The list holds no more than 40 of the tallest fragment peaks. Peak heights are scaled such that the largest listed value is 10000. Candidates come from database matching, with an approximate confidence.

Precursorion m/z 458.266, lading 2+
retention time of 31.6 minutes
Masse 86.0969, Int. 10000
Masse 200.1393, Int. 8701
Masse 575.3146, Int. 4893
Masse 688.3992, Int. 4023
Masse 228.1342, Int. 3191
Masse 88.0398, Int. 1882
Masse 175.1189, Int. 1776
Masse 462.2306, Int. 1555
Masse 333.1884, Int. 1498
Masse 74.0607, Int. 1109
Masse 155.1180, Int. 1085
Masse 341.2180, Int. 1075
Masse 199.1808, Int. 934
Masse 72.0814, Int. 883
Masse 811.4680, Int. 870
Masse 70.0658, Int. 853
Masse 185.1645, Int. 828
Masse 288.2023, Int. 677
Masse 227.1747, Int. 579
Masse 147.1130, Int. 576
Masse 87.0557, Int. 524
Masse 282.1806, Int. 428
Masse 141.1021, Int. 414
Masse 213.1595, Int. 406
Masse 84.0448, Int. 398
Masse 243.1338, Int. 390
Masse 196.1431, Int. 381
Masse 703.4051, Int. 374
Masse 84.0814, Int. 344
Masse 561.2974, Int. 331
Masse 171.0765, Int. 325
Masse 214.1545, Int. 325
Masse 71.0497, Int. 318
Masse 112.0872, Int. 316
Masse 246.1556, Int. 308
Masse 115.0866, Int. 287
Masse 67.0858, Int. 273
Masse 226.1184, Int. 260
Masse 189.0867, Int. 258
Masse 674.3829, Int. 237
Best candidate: NLILESAR
P(correct): 99%
Could also be: none
Bond coverage: 6 of 7
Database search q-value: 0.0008
Protein: transketolase (TKT, A0A8P0P403)
Residues: 619-626
Neutral mass: 914.517 Da
Peak labels:
* 84.0448 = imm. E-H2O
* 86.0969 = imm. L/I
* 87.0557 = a1+
* 112.0872 = imm. R-NH3
* 175.1189 = y1+
* 199.1808 = LI-CO internal
* 200.1393 = a2+
* 227.1747 = LI internal
* 228.1342 = b2+
* 243.1338 = LE internal
* 246.1556 = y2+
* 333.1884 = y3+
* 341.2180 = b3+
* 462.2306 = y4+
* 575.3146 = y5+
* 688.3992 = y6+

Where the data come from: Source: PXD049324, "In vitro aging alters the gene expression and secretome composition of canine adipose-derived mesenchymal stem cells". The specimen is from Canis lupus familiaris. Sample details: strain: adipose-derived mesenchymal stem cells; material: secretome (conditioned culture medium); health: healthy donor; medium: serum-free DMEM low glucose, 48 h; extract: TCA/deoxycholate protein precipitation, trypsin digest. The protease here was trypsin. The mass spectrometer used for acquisition was Q Exactive Plus.